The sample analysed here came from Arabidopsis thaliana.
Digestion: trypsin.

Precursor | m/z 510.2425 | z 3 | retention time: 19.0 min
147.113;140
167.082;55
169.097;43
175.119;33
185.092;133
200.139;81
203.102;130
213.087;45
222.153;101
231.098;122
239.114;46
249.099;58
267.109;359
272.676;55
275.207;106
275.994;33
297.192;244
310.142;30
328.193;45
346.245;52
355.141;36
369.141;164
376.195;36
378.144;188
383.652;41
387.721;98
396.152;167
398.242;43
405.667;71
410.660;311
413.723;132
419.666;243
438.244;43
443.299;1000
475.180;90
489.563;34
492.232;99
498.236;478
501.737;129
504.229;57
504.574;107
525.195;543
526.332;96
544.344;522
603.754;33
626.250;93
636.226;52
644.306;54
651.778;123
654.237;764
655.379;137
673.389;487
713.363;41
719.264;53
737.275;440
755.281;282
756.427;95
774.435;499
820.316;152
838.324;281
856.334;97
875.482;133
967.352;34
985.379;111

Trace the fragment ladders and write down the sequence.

The 3+ precursor ion, m/z 510.2425, has neutral mass 1527.706 Da.

y series | from C-terminus | start H2O + H+ (19.018):
y1 147.113: +128.095 = K
y2 275.207: +128.094 = K
y3 346.245: +71.038 = A
y4 443.299: +97.054 = P
y5 544.344: +101.045 = T
y6 673.389: +129.045 = E
y7 774.435: +101.046 = T
y8 875.482: +101.047 = T
Beyond the last y ion, up to the whole peptide (MH+): 653.23 = a stretch that the mass alone does not identify

From the N-terminus, the b series, with one proton (1.007) as its origin:
b2 267.109: +266.102 = tentatively E + H, order unknown
b3 396.152: +129.043 = E
b4 525.195: +129.043 = E
b5 654.237: +129.042 = E
b6 755.281: +101.044 = T
b7 856.334: +101.053 = T
b8 985.379: +129.045 = E

What the steps support is {266.102}EEETTETPAKK; they leave the rest open.

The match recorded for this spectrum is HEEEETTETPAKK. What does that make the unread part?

HE accounts for the 266.102 gap (calc. 266.102).
Total: 1527.705 Da calculated, 1527.706 Da from the precursor.

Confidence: confident, 99%
Fragment matches:
443.299,y4
654.237,b5
525.195,b4
544.344,y5
774.435,y7
673.389,y6
737.275,b6-H2O
267.109,b2
755.281,b6
838.324,b7-H2O
297.192,int PAK
419.666,b7-H2O²⁺
378.144,b6²⁺
396.152,b3
369.141,b6-H2O²⁺
147.113,y1
655.379,y6-H2O
875.482,y8
185.092,int TT-H2O
203.102,int TT
231.098,int ET
985.379,b8
275.207,y2
222.153,y4²⁺
387.721,y7²⁺
856.334,b7
526.332,y5-H2O
756.427,y7-H2O
200.139,int AK
249.099,b2-H2O
272.676,y5²⁺
636.226,b5-H2O
346.245,y3
239.114,a2
328.193,y6-H2O²⁺
213.087,int ET-H2O
169.097,int PA
438.244,y8²⁺
398.242,int TPAK
967.352,b8-H2O